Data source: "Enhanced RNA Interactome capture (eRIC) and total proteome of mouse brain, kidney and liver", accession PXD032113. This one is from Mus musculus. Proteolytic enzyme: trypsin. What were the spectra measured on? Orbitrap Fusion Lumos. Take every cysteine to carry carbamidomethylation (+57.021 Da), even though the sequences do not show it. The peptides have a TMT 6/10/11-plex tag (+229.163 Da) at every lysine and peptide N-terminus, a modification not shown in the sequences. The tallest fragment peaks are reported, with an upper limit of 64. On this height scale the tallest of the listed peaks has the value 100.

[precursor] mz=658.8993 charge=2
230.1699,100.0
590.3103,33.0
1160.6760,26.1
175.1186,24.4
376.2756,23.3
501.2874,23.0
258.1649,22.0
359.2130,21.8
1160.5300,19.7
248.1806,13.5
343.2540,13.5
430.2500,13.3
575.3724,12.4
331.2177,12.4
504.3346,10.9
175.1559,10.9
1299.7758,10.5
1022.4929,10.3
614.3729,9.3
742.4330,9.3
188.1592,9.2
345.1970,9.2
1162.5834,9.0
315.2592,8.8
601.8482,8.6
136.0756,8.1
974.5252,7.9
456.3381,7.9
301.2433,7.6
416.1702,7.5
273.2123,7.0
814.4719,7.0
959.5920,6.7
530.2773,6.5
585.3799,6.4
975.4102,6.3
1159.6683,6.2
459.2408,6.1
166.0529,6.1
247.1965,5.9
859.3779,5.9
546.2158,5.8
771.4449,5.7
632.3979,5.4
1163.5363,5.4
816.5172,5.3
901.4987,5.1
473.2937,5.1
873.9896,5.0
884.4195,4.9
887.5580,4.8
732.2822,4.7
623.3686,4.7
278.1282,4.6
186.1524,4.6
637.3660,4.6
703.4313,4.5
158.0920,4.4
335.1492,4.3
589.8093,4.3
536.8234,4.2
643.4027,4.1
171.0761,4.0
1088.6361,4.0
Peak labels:
376.28 → y1
504.33 → y2
575.37 → y3
703.43 → y4
816.52 → y5
887.56 → y6
359.21 → b1
430.25 → b2
501.29 → b3
614.37 → b4
742.43 → b5
331.22 → a1
473.29 → a3
230.17 → tag ion
What it could be:
- EAALQAQK (prob. 99%)
Mods: only the fixed ones | Calculated mass: 1315.7865 Da | Precursor error: -1.9 ppm | Explained intensity: 37% | Bond coverage: 7 of 7 | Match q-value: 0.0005 | Organism: Mus musculus | Observed mass: 1315.784 Da | Residues the ladder does not order: none